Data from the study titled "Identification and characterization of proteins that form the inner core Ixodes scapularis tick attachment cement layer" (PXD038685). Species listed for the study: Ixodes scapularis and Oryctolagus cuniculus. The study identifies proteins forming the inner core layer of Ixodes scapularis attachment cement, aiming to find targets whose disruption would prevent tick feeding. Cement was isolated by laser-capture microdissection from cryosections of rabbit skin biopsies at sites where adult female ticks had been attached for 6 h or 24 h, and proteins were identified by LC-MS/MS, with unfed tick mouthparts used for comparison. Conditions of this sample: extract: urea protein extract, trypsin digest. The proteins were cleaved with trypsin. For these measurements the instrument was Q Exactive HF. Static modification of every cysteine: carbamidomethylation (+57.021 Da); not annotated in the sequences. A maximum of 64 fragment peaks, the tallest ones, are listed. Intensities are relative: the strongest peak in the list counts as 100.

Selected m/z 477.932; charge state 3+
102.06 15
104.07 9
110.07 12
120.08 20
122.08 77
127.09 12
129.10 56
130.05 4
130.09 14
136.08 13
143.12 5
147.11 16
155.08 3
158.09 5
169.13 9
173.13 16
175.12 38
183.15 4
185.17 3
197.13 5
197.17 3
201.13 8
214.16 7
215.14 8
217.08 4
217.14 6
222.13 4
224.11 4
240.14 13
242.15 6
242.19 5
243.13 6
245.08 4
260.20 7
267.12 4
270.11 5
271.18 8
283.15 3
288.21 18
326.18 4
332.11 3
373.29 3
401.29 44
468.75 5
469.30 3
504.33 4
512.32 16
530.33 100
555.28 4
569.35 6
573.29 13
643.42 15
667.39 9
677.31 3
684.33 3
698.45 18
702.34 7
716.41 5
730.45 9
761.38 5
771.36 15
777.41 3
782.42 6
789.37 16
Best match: KISEDESIEILR 0.99
PTMs: none
Calculated monoisotopic mass: 1430.7617 Da
Cleavages seen: 8 of 11
Measured neutral mass: 1430.774 Da
Residues the ladder does not order: K1-I2, S3-D5
Interpreted peaks:
mz,ion
175.12,y1
288.21,y2
401.29,y3
530.33,y4
643.42,y5
730.45,y6
242.19,b2
573.29,b5
702.34,b6
789.37,b7
158.09,y1-NH3
271.18,y2-NH3
512.32,y4-H2O
555.28,b5-H2O
771.36,b7-H2O
761.38,a7
173.13,IS-CO internal
201.13,IS internal
215.14,IE-CO internal
217.08,SE internal
243.13,IE internal
245.08,ED internal
332.11,SED internal
102.06,E immonium